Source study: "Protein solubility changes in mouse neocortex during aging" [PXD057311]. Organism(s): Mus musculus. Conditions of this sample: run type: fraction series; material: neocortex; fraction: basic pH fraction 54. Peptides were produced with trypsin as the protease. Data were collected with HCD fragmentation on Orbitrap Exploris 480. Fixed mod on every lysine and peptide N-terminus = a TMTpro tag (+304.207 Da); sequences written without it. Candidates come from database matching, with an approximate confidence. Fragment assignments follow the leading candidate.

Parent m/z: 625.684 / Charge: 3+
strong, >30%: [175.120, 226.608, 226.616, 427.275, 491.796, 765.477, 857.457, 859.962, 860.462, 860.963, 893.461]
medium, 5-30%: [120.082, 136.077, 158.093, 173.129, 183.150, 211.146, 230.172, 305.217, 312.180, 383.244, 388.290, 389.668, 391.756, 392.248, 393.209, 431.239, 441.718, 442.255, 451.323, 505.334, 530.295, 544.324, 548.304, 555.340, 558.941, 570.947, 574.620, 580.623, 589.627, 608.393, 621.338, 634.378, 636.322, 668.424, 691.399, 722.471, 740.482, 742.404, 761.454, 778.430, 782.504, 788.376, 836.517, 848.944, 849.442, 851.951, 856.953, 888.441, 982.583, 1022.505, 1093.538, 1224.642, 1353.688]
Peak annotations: 158.09 [y1-NH3], 175.12 [y1], 183.15 [int(PL-CO)], 211.15 [int(PL)], 305.22 [intact tag], 383.24 [y6-NH3++], 391.76 [y6++], 392.25 [b1], 427.28 [y7++], 442.26 [y3-NH3], 491.80 [y8++], 505.33 [b2], 555.34 [y4-NH3], 608.39 [int(PLLQR)], 621.34 [y11++], 634.38 [b3], 668.42 [y5-NH3], 691.40 [b4], 742.40 [y13++], 765.48 [y6-NH3], 778.43 [b5], 782.50 [y6], 836.52 [y7-NH3], 893.46 [b6], 982.58 [y8], 1022.51 [b7], 1093.54 [b8], 1224.64 [y11-NH3], 1353.69 [y12-NH3]
Best candidate: SLEGSDEAPLLQRR, 0.99
Explained intensity: 50%; Backbone bonds with an ion: 9 of 13; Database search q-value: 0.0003; From protein: Dystrophin (Dmd, P11531); Location: 2758-2771; Neutral mass: 1874.030 Da; Order not shown by the fragments: P9-R13